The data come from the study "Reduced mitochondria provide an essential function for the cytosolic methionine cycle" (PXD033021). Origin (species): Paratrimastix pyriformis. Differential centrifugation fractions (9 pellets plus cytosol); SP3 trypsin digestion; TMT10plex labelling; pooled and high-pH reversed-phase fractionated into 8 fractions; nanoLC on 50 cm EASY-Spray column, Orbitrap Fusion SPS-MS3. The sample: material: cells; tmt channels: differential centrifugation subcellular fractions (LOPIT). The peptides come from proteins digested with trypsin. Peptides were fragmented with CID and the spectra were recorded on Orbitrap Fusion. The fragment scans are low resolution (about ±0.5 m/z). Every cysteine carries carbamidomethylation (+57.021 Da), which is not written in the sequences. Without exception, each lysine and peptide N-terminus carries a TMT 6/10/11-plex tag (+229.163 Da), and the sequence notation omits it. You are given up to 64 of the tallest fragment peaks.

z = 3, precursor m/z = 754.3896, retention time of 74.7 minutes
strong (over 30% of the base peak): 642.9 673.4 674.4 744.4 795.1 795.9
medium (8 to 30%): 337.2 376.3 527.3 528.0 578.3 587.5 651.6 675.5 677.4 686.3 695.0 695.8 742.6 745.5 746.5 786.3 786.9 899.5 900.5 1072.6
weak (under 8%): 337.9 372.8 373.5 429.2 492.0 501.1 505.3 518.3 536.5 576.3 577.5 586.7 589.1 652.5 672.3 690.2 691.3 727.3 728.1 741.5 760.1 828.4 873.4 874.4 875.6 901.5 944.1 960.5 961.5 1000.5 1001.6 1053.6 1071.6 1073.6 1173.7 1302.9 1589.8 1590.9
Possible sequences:
- PAEEATATATESEAPAEK, probability 99%
Mods: only the fixed ones
Monoisotopic mass: 2260.1476 Da
Error: -0.3 ppm
Share of listed intensity explained: 39%
Bond coverage: 12 of 17
Protein: Response regulator (PAPYR_5557, A0ABQ8UH70)
Taxon: Paratrimastix pyriformis
Order not fixed by the main ion series: P1-E3, E4-A5, A9-E11
What each peak is: 673.4 y4 | 795.1 b14(2+) | 744.4 y5 | 686.3 b12-18(2+) or b12-17(2+) | 651.6 b11(2+) | 695.0 b12(2+) | 899.5 b7 | 337.2 y4(2+) | 1072.6 y8-17 | 527.3 b3 | 376.3 y1 | 505.3 y2 | 1073.6 y8-17 13C | 372.8 y5(2+) | 1000.5 b8 | 960.5 y7 | 873.4 y6 | 727.3 b5 | 828.4 b6 | 576.3 y3 | 1053.6 b9-18